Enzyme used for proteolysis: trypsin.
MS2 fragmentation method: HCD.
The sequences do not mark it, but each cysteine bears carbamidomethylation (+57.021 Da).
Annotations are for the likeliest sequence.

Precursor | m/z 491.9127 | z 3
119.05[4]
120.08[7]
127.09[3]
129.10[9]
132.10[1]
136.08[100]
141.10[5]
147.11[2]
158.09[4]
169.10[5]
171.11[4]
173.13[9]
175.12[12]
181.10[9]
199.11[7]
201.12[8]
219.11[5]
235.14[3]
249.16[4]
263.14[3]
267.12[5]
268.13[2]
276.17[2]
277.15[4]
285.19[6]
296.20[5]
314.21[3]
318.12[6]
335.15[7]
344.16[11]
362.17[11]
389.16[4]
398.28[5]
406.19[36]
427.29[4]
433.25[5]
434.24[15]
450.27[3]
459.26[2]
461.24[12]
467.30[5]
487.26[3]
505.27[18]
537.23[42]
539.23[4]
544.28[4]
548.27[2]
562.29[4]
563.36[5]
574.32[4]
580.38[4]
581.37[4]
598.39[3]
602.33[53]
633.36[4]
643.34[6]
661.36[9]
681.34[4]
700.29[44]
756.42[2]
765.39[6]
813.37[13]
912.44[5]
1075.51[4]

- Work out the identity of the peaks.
  175.12 y(1) +R, 335.15 y(2) +C, 406.19 y(3) +A, 537.23 y(4) +M, 700.29 y(5) +Y, 813.37 y(6) +L, 912.44 y(7) +V, 1075.51 y(8) +Y, 201.12 b(2) +LS, 562.29 b(5) +PTY, 661.36 b(6) +V, 158.09 y(1)-NH3, 318.12 y(2)-NH3, 389.16 y(3)-NH3, 544.28 b(5)-H2O, 643.34 b(6)-H2O, 756.42 b(7)-H2O, 173.13 a(2), 633.36 a(6), 171.11 int. PT-CO, 181.10 int. PT-H2O, 199.11 int. PT, 235.14 int. YV-CO, 249.16 int. LY-CO, 263.14 int. YV, 277.15 int. LY, 344.16 int. PTY-H2O, 362.17 int. PTY, 461.24 int. PTYV, 574.32 int. PTYVL, 136.08 immonium Y

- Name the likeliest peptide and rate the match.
  LSPTYVLYMACR
Reliability: confident

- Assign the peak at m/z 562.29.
  Ion: b(5). m/z: 562.29. Corresponds to the first 5 residues (LSPTY), charge 1+.

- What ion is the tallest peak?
  m/z 136.08 is labelled immonium Y, which refers to the immonium ion of tyrosine.

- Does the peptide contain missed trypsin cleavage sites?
  Count: 0.

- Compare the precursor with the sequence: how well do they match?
  Theoretical m/z = 491.9125, thus error = +0.5 ppm.